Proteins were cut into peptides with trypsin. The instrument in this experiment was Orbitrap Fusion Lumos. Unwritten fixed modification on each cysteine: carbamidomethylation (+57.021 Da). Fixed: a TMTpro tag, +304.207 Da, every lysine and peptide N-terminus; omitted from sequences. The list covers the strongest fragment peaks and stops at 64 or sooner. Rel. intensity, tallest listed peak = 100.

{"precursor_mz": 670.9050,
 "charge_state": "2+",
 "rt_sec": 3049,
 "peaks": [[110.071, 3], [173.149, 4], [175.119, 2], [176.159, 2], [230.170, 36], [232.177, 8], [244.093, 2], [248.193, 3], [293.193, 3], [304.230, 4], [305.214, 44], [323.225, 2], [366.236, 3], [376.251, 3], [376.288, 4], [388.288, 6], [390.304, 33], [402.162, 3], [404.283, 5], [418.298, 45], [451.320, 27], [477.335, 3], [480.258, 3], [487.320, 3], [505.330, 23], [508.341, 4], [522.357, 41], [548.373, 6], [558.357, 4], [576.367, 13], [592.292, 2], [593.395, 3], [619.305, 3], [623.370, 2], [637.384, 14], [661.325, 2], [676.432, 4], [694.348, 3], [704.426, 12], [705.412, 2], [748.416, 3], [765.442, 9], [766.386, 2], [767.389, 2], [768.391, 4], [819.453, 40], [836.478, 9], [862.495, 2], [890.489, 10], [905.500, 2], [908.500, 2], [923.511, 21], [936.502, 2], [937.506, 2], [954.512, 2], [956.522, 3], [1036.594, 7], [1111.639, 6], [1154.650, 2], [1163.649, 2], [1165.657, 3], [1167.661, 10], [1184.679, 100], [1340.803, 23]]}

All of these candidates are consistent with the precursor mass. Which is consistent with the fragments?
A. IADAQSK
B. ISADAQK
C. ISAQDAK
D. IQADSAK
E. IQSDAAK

C, ISAQDAK.

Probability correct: 0.99
Fragment assignments: 418.298 is b1, 305.214 is cleaved tag, 522.357 is y2, 819.453 is b5, 390.304 is a1, 451.320 is y1, 505.330 is b2, 1340.803 is precursor, 923.511 is y6, 637.384 is y3, 576.367 is b3, 704.426 is b4, 890.489 is b6, 765.442 is y4, 836.478 is y5, 548.373 is a3, 558.357 is b3-H2O, 676.432 is a4, 748.416 is y4-NH3, 487.320 is b2-H2O, 477.335 is a2, 402.162 is SAQD internal, 244.093 is QD internal, 905.500 is y6-H2O, 862.495 is a6